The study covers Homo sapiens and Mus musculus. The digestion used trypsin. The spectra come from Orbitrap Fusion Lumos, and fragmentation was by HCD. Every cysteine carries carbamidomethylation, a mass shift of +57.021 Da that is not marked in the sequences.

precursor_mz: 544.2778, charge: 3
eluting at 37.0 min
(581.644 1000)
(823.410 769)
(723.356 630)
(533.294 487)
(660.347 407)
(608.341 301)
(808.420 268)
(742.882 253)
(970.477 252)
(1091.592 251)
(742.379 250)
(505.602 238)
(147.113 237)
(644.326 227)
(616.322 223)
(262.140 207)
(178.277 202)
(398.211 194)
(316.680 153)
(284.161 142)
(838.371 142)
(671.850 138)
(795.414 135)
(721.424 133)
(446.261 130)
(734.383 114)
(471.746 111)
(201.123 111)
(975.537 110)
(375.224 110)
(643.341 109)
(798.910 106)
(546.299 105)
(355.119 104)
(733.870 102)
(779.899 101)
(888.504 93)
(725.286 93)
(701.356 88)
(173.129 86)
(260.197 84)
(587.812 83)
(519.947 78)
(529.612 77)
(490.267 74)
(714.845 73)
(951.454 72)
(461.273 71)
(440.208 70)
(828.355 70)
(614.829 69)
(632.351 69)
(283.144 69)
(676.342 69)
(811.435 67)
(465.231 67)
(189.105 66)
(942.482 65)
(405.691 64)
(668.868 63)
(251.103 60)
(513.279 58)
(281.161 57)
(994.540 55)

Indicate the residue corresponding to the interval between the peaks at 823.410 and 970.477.
The peaks are 147.067 apart, matching phenylalanine (F) with residue mass 147.068.

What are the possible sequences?
#1 FGERVAYFQSALDK: 99%

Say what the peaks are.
[(147.113, "y1+"), (262.140, "y2+"), (375.224, "y3+"), (446.261, "y4+"), (533.294, "y5+"), (632.351, "a6+"), (643.341, "y6-H2O+"), (644.326, "y6-NH3+"), (660.347, "b6+"), (676.342, "b12-H2O++"), (742.379, "y13++"), (742.882, "y13++ M+1"), (795.414, "a7+"), (808.420, "y7+"), (823.410, "b7+"), (942.482, "a8+"), (970.477, "b8+")]